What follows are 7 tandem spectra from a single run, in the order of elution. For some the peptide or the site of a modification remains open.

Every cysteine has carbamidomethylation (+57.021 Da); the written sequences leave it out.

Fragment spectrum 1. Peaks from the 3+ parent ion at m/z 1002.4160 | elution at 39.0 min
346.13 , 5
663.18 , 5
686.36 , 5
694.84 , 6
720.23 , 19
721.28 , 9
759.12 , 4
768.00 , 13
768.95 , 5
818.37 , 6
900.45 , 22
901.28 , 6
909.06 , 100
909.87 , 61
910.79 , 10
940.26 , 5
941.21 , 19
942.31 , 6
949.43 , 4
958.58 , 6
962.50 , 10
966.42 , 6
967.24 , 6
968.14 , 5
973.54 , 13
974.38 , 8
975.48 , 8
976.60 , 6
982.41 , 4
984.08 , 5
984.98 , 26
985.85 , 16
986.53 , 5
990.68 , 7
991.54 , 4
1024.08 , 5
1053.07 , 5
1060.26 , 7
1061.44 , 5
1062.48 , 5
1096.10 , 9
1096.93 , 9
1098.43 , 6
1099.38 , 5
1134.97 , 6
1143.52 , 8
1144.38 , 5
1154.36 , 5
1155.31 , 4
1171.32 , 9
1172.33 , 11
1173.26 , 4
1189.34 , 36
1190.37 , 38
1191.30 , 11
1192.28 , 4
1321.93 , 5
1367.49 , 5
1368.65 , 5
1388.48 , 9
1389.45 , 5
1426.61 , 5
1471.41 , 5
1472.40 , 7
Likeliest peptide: YGSETGGYGSTEPGQYGSETGGYGSTEGNR, probability 0.90
Formula: C124H177N35O53
Intensity explained: 44%
Peak annotations: 346.13 is y3, 663.18 is y6, 686.36 is y14^2+, 720.23 is y7, 721.28 is y7 13C, 768.00 is y15^2+, 909.06 is y18^2+, 940.26 is y9, 941.21 is b10-18, 942.31 is b10-18 13C, 973.54 is y19^2+, 1024.08 is y20^2+, 1060.26 is b11, 1061.44 is b11 13C, 1096.10 is y22^2+, 1098.43 is y11, 1099.38 is y11 13C, 1143.52 is b23^2+, 1171.32 is b12-18, 1172.33 is b24^2+ or b12-17, 1189.34 is b12, 1471.41 is b15

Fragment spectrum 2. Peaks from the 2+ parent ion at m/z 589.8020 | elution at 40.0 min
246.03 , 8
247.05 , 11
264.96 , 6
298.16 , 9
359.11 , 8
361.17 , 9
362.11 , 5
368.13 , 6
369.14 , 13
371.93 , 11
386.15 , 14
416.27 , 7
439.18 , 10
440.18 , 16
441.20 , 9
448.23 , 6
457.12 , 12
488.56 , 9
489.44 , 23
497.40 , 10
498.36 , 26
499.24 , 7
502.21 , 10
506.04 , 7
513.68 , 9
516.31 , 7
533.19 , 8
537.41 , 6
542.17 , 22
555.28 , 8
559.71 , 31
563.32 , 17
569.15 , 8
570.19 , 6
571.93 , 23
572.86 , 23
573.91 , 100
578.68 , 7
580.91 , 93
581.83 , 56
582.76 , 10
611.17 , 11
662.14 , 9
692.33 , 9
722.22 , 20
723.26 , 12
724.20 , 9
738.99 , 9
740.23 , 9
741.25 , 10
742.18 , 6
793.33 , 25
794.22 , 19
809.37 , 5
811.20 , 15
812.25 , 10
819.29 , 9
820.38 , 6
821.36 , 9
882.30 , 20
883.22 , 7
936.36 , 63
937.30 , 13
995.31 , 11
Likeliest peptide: ANTVAPWYTR, probability 0.90
Formula: C54H79N15O15
Intensity explained: 23%
Peak annotations: 368.13 is b4-18, 369.14 is b4-17, 386.15 is b4, 439.18 is y3, 440.18 is b5-17, 457.12 is b5, 497.40 is y8^2+, 580.91 is precursor-18^2+, 722.22 is y5 or b7-18, 740.23 is b7, 793.33 is y6

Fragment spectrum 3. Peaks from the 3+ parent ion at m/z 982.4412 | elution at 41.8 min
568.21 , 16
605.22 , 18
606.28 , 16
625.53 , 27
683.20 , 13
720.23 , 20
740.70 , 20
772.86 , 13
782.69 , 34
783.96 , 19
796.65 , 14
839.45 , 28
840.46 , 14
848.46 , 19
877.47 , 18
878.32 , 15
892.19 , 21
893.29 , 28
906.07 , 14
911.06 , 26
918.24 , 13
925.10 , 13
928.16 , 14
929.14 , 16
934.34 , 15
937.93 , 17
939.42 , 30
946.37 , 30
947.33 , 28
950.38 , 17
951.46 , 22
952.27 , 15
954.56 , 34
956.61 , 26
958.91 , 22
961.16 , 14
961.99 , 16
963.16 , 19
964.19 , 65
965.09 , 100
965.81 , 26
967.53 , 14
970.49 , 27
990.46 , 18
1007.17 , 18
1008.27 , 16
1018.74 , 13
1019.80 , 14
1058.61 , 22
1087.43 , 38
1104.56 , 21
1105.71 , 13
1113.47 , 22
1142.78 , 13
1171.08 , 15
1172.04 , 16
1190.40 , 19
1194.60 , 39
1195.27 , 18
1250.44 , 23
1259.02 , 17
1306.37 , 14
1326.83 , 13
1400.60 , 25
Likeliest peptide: EWLESQGHHYIVTDDKDGDDSELEK, probability 0.99
Formula: C126H185N33O49
Intensity explained: 26%
Peak annotations: 605.22 is y5, 683.20 is y12^2+, 720.23 is y6, 848.46 is b14^2+, 892.19 is y8, 906.07 is b15^2+, 939.42 is y24^3+ or a8, 967.53 is b8, 1007.17 is y9, 1058.61 is y18^2+, 1087.43 is y19^2+ or b9-17, 1104.56 is b9 or b19-18^2+, 1113.47 is b19^2+, 1171.08 is b20^2+, 1194.60 is y21^2+, 1250.44 is y11, 1259.02 is y22^2+

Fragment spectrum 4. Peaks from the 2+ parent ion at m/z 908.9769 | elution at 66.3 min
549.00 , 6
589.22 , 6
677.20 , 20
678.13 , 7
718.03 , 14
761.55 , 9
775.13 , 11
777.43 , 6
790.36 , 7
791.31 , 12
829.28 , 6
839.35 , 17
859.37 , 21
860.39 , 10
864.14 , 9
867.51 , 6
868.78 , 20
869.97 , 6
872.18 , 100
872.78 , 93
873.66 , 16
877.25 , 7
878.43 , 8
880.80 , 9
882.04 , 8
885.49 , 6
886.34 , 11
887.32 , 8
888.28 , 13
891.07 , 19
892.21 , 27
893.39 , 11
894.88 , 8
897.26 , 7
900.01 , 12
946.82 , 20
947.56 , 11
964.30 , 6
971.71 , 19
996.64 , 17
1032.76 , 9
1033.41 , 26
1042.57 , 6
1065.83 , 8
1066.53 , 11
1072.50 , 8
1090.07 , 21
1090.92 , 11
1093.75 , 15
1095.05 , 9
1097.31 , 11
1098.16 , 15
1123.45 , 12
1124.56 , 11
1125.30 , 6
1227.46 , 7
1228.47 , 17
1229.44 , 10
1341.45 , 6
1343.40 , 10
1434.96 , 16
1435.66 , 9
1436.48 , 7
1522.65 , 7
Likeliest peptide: VPVSPTLGEFLGASEASR, probability 0.90
Formula: C80H129N21O27
Intensity explained: 13%
Peak annotations: 549.00 is y5, 677.20 is y7, 678.13 is y7 13C, 718.03 is y14^2+, 761.55 is y15^2+, 790.36 is y8, 859.37 is y17^2+, 900.01 is precursor-18^2+, 1066.53 is y10, 1123.45 is y11

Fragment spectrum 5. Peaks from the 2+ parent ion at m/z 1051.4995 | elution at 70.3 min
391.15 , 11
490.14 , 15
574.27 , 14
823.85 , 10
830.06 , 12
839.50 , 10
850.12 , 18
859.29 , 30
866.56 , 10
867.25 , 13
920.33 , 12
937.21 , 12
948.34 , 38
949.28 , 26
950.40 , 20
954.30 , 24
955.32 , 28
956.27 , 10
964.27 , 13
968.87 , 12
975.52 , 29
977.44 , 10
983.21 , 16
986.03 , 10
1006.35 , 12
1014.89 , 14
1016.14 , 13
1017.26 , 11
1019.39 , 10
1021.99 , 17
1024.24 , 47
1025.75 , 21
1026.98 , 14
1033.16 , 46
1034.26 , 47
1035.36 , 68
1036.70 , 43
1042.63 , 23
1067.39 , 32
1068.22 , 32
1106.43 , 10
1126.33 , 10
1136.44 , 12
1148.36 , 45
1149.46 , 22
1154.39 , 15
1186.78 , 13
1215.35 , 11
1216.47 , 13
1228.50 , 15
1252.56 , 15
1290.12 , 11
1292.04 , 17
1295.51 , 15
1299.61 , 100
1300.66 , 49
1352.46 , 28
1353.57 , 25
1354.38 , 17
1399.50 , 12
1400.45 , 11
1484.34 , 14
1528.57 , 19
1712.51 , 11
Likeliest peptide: VFEQDMGFLSSQNEVLMK, probability 0.90
Formula: C92H144N22O30S2
Intensity explained: 28%
Peak annotations: 391.15 is y3, 490.14 is y4, 937.21 is b8-17, 948.34 is y8, 949.28 is y8 13C, 954.30 is b8, 1035.36 is y9, 1042.63 is precursor-18^2+, 1067.39 is b9, 1136.44 is b10-18, 1148.36 is y10, 1149.46 is y10 13C, 1154.39 is b10, 1295.51 is y11, 1352.46 is y12 or b12-17

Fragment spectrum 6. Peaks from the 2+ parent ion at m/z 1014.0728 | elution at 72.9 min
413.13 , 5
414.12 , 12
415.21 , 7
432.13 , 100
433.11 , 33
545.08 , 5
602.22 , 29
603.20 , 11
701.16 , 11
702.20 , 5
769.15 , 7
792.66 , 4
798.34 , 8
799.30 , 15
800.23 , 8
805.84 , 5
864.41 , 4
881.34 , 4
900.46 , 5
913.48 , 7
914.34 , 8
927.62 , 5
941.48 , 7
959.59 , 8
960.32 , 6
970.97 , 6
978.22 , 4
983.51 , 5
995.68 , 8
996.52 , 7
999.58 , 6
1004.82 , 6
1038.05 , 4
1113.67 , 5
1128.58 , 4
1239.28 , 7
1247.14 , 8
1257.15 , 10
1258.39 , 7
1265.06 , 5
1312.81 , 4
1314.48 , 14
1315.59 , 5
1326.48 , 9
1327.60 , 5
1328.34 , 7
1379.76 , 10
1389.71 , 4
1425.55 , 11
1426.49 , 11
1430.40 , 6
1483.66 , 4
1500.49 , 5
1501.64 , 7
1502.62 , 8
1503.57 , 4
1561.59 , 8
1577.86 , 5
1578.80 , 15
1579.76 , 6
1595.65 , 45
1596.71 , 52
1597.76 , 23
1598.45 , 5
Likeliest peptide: IGELLSTGQISNIVGIPTSK, probability 0.90
Formula: C89H155N23O30
Intensity explained: 61%
Peak annotations: 413.13 is b4, 432.13 is y4, 433.11 is y4 13C, 545.08 is y5, 602.22 is y6, 603.20 is y6 13C, 701.16 is y7, 702.20 is y7 13C, 864.41 is y17^2+, 881.34 is b9-18, 1004.82 is precursor-18^2+, 1128.58 is y11, 1326.48 is b13, 1327.60 is b13 13C, 1425.55 is b14, 1426.49 is b14 13C, 1483.66 is y15-18, 1501.64 is y15, 1502.62 is y15 13C, 1578.80 is b16-17, 1579.76 is b16-17 13C, 1595.65 is b16, 1596.71 is y16-18, 1597.76 is y16-18 13C

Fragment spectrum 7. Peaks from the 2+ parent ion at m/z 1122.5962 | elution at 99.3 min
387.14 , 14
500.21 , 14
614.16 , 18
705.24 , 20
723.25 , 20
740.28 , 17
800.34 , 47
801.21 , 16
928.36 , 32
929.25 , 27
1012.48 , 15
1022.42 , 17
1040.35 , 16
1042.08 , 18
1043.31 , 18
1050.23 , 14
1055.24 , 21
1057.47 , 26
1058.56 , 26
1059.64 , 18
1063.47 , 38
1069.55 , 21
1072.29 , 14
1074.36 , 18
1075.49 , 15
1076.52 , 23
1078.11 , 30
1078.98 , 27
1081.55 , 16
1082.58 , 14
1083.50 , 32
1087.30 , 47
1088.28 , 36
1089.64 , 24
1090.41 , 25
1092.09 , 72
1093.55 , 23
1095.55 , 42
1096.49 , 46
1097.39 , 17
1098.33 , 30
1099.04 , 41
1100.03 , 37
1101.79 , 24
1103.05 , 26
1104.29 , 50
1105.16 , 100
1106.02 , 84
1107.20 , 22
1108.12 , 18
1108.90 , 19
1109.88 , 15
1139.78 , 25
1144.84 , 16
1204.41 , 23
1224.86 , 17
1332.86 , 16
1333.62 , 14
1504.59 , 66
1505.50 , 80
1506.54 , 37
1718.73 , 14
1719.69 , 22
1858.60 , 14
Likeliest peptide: GNLLQTIGDQFEQWNILVR, probability 0.45 or GNLLQTIGDQFEQWNLLVR, probability 0.45
Peak annotations, assuming the first: 387.14 is y3, 500.21 is y4, 614.16 is y5, 723.25 is b7-17, 740.28 is b7, 800.34 is y6, 801.21 is y6 13C, 928.36 is y7, 1022.42 is b10-18, 1040.35 is b10, 1057.47 is y8, 1204.41 is y9, 1504.59 is y12, 1718.73 is y14

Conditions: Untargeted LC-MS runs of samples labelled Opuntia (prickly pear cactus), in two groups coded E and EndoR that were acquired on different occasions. Proteolysis: trypsin. Fragmentation used: CID. MS2 resolution: low (0.5 m/z tolerance).